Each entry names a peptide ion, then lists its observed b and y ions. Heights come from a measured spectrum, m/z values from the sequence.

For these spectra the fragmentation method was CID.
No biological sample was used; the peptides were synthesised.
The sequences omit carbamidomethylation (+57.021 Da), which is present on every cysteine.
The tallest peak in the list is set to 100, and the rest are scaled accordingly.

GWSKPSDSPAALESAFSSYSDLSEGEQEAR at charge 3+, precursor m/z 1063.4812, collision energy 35
375.199:4.0 = y_3
459.235:3.0 = b_4
503.257:20.0 = y_4
542.757:1.0 = b_11^2
556.288:1.0 = b_5
599.299:2.0 = b_12^2
632.300:8.0 = y_5
663.820:2.0 = b_13^2
689.321:70.0 = y_6
692.305:3.0 = y_12^2
758.347:11.0 = b_7
779.337:3.0 = y_14^2
816.389:9.0 = b_16^2
818.364:46.0 = y_7
845.379:8.0 = b_8
852.871:6.0 = y_15^2
859.905:8.0 = b_17^2
888.390:4.0 = y_16^2
903.421:7.0 = b_18^2
905.396:100.0 = y_8
931.906:3.0 = y_17^2
942.432:2.0 = b_9
984.952:16.0 = b_19^2
996.427:13.0 = y_18^2
1013.469:6.0 = b_10
1018.480:24.0 = y_9
1028.468:13.0 = b_20^2
1052.969:6.0 = y_19^2
1084.506:14.0 = b_11
1085.982:28.0 = b_21^2
1088.487:2.0 = y_20^2
1133.507:57.0 = y_10
1142.524:36.0 = b_22^2
1172.532:6.0 = y_22^2
1186.040:23.0 = b_23^2
1197.590:10.0 = b_12
1216.048:3.0 = y_23^2
1220.539:71.0 = y_11
1250.561:41.0 = b_24^2
1279.072:14.0 = b_25^2
1326.632:10.0 = b_13
1343.593:34.0 = b_26^2
1365.604:16.0 = y_26^2
1383.602:27.0 = y_12
1407.622:10.0 = b_27^2
1413.664:4.0 = b_14
1429.652:4.0 = y_27^2
1470.634:23.0 = y_13
1472.144:21.0 = b_28^2
1473.168:20.0 = y_28^2
1484.702:10.0 = b_15
1507.662:17.0 = b_29^2
1557.666:31.0 = y_14
1631.770:6.0 = b_16
1704.735:11.0 = y_15
1718.802:3.0 = b_17
1775.772:3.0 = y_16
1805.834:2.0 = b_18
1862.804:3.0 = y_17
1991.846:3.0 = y_18

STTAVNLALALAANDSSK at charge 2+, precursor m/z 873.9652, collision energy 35
321.177:6.0 = y_3
361.172:2.0 = b_4
436.204:9.0 = y_4
460.240:5.0 = b_5
550.247:34.0 = y_5
574.283:2.0 = b_6
621.284:80.0 = y_6
644.349:1.0 = y_13^2
687.367:12.0 = b_7
692.321:100.0 = y_7
693.883:40.0 = y_14^2
729.402:1.0 = y_15^2
758.404:10.0 = b_8
779.925:2.0 = y_16^2
805.405:64.0 = y_8
830.449:2.0 = y_17^2
942.525:24.0 = b_10
989.526:45.0 = y_10
1055.609:33.0 = b_11
1060.563:50.0 = y_11
1126.647:31.0 = b_12
1173.647:11.0 = y_12
1197.684:16.0 = b_13
1287.690:27.0 = y_13
1311.727:4.0 = b_14
1386.759:6.0 = y_14
1426.754:3.0 = b_15
1457.796:2.0 = y_15
1513.786:3.0 = b_16
1600.818:2.0 = b_17

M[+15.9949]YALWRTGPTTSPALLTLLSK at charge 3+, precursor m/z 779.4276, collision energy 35
311.106:16.0 = b_2
347.229:2.0 = y_3
382.143:30.0 = b_3
419.207:2.0 = b_6^2
460.313:3.0 = y_4
469.731:1.0 = b_7^2
478.313:23.0 = y_9^2
495.227:14.0 = b_4
498.242:4.0 = b_8^2
521.829:2.0 = y_10^2
546.768:2.0 = b_9^2
561.361:7.0 = y_5
572.353:2.0 = y_11^2
597.292:8.0 = b_10^2
622.877:2.0 = y_12^2
647.816:13.0 = b_11^2
671.403:20.0 = y_13^2
674.445:13.0 = y_6
681.307:10.0 = b_5
691.332:31.0 = b_12^2
699.914:6.0 = y_14^2
739.858:6.0 = b_13^2
750.438:6.0 = y_15^2
787.529:7.0 = y_7
828.488:17.0 = y_16^2
831.919:5.0 = b_15^2
837.408:7.0 = b_6
858.566:7.0 = y_8
888.461:8.0 = b_16^2
921.528:99.0 = y_17^2
938.455:11.0 = b_7
955.619:88.0 = y_9
978.070:100.0 = y_18^2
995.477:17.0 = b_8
1013.588:98.0 = y_19^2
1042.651:20.0 = y_10
1052.069:3.0 = b_19^2
1095.585:11.0 = b_20^2
1143.698:11.0 = y_11
1193.577:2.0 = b_10
1244.746:2.0 = y_12
1294.625:2.0 = b_11
1341.799:3.0 = y_13
1381.657:7.0 = b_12

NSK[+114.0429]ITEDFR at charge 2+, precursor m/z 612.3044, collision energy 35
175.119:2.0 = y_1
202.082:2.0 = b_2
322.187:97.0 = y_2
329.680:2.0 = b_5^2
390.698:3.0 = y_6^2
394.201:1.0 = b_6^2
437.214:19.0 = y_3
444.220:32.0 = b_3
511.767:57.0 = y_7^2
525.249:1.0 = b_8^2
555.283:84.0 = y_8^2
557.304:36.0 = b_4
566.257:23.0 = y_4
658.352:8.0 = b_5
667.305:100.0 = y_5
780.389:90.0 = y_6
787.394:7.0 = b_6
902.421:48.0 = b_7
1022.527:9.0 = y_7
1049.490:6.0 = b_8

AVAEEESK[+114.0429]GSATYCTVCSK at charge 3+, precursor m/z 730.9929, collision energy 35
234.145:3.0 = y_2
242.150:4.0 = b_3
371.193:5.0 = b_4
377.665:4.0 = y_6^2
394.175:15.0 = y_3
459.196:10.0 = y_7^2
479.727:1.0 = b_8^2
493.244:13.0 = y_4
500.235:10.0 = b_5
508.238:1.0 = b_9^2
509.720:16.0 = y_8^2
545.239:12.0 = y_9^2
551.754:5.0 = b_10^2
587.273:9.0 = b_11^2
588.755:7.0 = y_10^2
594.292:20.0 = y_5
617.266:21.0 = y_11^2
629.278:32.0 = b_6
637.797:21.0 = b_12^2
716.310:9.0 = b_7
719.328:29.0 = b_13^2
738.334:3.0 = y_12^2
754.322:43.0 = y_6
781.851:19.0 = y_13^2
799.344:8.0 = b_14^2
846.372:15.0 = y_14^2
849.867:6.0 = b_15^2
899.402:14.0 = b_16^2
910.893:10.0 = y_15^2
917.386:27.0 = y_7
958.448:15.0 = b_8
975.414:25.0 = y_16^2
979.417:4.0 = b_17^2
1010.933:100.0 = y_17^2
1015.469:4.0 = b_9
1018.433:15.0 = y_8
1022.933:6.0 = b_18^2
1060.467:1.0 = y_18^2
1089.470:6.0 = y_9
1102.501:4.0 = b_10
1173.538:7.0 = b_11
1176.502:2.0 = y_10
1233.524:2.0 = y_11
1274.586:3.0 = b_12
1437.649:1.0 = b_13

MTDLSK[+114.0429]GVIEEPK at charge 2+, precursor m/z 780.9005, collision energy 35
244.166:7.0 = y_2
348.122:8.0 = b_3
357.705:1.0 = y_6^2
373.208:6.0 = y_3
395.692:2.0 = b_6^2
424.203:1.0 = b_7^2
461.206:6.0 = b_4
502.251:11.0 = y_4
507.285:5.0 = y_8^2
530.279:4.0 = b_9^2
548.238:4.0 = b_5
550.801:2.0 = y_9^2
607.343:11.0 = y_10^2
615.335:24.0 = y_5
659.321:4.0 = b_11^2
664.856:16.0 = y_11^2
707.848:3.0 = b_12^2
714.403:8.0 = y_6
715.380:10.0 = y_12^2
771.425:100.0 = y_7
790.376:4.0 = b_6
847.398:2.0 = b_7
946.466:12.0 = b_8
1013.563:11.0 = y_8
1059.550:9.0 = b_9
1100.595:25.0 = y_9
1188.593:8.0 = b_10
1213.679:3.0 = y_10
1317.635:14.0 = b_11
1328.706:1.0 = y_11

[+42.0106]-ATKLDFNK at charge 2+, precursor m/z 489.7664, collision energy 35
147.113:9.0 = y_1
215.103:5.0 = b_2
228.644:1.0 = b_4^2
261.156:14.0 = y_2
262.129:6.0 = y_4^2
286.158:2.0 = b_5^2
343.198:15.0 = b_3
382.719:22.0 = y_6^2
408.224:84.0 = y_3
416.714:4.0 = b_7^2
433.243:83.0 = y_7^2
456.282:46.0 = b_4
523.251:95.0 = y_4
571.309:77.0 = b_5
636.335:100.0 = y_5
718.377:10.0 = b_6
764.430:17.0 = y_6
832.420:18.0 = b_7
865.478:7.0 = y_7

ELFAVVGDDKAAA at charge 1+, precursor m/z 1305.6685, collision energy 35
461.239:4.0 = b_4
475.251:7.0 = y_5
560.308:11.0 = b_5
590.278:2.0 = y_6
647.299:17.0 = y_7
659.376:17.0 = b_6
716.398:4.0 = b_7
746.368:17.0 = y_8
831.425:6.0 = b_8
845.436:7.0 = y_9
916.473:6.0 = y_10
946.452:8.0 = b_9
1063.542:9.0 = y_11
1074.547:11.0 = b_10
1145.584:91.0 = b_11
1176.626:6.0 = y_12
1216.621:100.0 = b_12

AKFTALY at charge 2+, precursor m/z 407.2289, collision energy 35
182.081:58.0 = y_1
200.139:14.0 = b_2
295.165:10.0 = y_2
316.692:4.0 = b_6^2
347.208:1.0 = b_3
366.202:11.0 = y_3
448.255:16.0 = b_4
467.250:2.0 = y_4
519.293:11.0 = b_5
614.318:31.0 = y_5
632.377:100.0 = b_6
742.413:2.0 = y_6

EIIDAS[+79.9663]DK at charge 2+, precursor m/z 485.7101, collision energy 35
147.113:4.0 = y_1
243.134:9.0 = b_2
250.591:1.0 = y_4^2
262.140:12.0 = y_2
308.105:3.0 = y_5^2
356.218:6.0 = b_3
364.647:58.0 = y_6^2
421.189:9.0 = y_7^2
429.138:83.0 = y_3
471.245:15.0 = b_4
500.175:27.0 = y_4
542.282:2.0 = b_5
615.202:100.0 = y_5
709.280:2.0 = b_6
728.286:33.0 = y_6
824.307:5.0 = b_7
841.370:2.0 = y_7

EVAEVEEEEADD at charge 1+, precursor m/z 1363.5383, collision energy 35
429.198:3.0 = b_4
528.266:5.0 = b_5
657.309:9.0 = b_6
707.237:4.0 = y_6
786.352:28.0 = b_7
836.279:11.0 = y_7
915.394:45.0 = b_8
935.348:5.0 = y_8
1044.437:76.0 = b_9
1064.390:6.0 = y_9
1115.474:100.0 = b_10
1135.427:6.0 = y_10
1230.501:90.0 = b_11

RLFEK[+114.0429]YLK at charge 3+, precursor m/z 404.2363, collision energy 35
130.602:28.0 = y_2^2
135.600:6.0 = b_2^2
147.113:56.0 = y_1
212.134:2.0 = y_3^2
260.197:52.0 = y_2
270.192:39.0 = b_2
273.655:26.0 = b_4^2
333.203:38.0 = y_4^2
394.724:72.0 = b_5^2
397.724:3.0 = y_5^2
417.261:70.0 = b_3
423.260:100.0 = y_3
471.258:7.0 = y_6^2
476.256:37.0 = b_6^2
527.800:1.0 = y_7^2
532.798:78.0 = b_7^2
546.303:74.0 = b_4
665.398:32.0 = y_4
788.441:15.0 = b_5
794.441:5.0 = y_5
951.505:5.0 = b_6

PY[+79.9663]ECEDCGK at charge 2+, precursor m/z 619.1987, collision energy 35
204.134:12.0 = y_2
341.090:43.0 = b_2
364.165:100.0 = y_3
384.636:2.0 = y_6^2
449.157:2.0 = y_7^2
470.132:33.0 = b_3
479.192:27.0 = y_4
570.672:18.0 = y_8^2
608.234:12.0 = y_5
630.163:9.0 = b_4
759.206:27.0 = b_5
768.265:28.0 = y_6
874.232:100.0 = b_6
897.308:54.0 = y_7
1034.263:8.0 = b_7
1091.285:9.0 = b_8
1140.337:23.0 = y_8